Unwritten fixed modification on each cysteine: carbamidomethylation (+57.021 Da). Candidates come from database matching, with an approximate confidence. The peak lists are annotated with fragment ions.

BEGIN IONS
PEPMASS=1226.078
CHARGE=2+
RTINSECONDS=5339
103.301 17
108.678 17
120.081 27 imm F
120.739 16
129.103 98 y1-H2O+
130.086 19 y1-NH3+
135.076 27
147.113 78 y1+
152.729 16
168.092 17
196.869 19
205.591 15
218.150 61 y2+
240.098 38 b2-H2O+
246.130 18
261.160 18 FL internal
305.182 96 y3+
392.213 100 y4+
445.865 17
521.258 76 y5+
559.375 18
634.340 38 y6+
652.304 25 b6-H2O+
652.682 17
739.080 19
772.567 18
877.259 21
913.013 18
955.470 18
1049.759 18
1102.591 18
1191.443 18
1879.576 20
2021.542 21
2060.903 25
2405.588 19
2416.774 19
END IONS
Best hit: EQGQNLARQWNNCAFLESSAK
Estimated confidence: strong, 90%
PTMs: only the fixed ones
Formula: C103H159N33O35S
Theoretical neutral mass: 2450.1397 Da
Intensity explained: 59%
Bond coverage: 6 of 20
Neutral mass: 2450.141 Da
Stretches of unproven order: E1-F15

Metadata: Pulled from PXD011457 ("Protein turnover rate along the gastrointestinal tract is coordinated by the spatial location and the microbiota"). The sample derives from Mus musculus. The sample: fraction: SAX fraction pH 11. The protease here was trypsin. Peptide fragmentation: HCD.